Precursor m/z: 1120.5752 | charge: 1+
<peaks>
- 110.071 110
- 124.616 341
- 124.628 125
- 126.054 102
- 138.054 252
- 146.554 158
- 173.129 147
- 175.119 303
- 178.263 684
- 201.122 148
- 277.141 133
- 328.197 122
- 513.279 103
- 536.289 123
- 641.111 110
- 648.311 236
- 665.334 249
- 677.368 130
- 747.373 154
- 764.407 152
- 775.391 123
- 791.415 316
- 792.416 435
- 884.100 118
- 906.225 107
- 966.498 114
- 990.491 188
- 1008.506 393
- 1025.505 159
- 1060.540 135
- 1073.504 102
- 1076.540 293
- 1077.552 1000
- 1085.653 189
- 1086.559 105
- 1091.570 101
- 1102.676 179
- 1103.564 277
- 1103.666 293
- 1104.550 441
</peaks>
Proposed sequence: TVENFGQLGR - 99%
Modified residues: none; Calculated mass: 1119.5673 Da; Precursor mass error: +0.6 ppm; Species: Homo sapiens; Order taken from the database: T1-V2, F5-G6, Q7-G9
Assigned peaks: 791.415 y7; 175.119 y1; 1103.564 p-NH3; 648.311 b6; 201.122 b2; 173.129 a2; 677.368 y6; 513.279 y5-NH3

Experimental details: Origin (species): Homo sapiens. Conditions of this sample: clinical group: acute myeloid leukemia; extract: HLA-bound peptides (immunoprecipitation). Was there a digestion step? No, the peptides were measured without protease treatment. The method of fragmentation was HCD.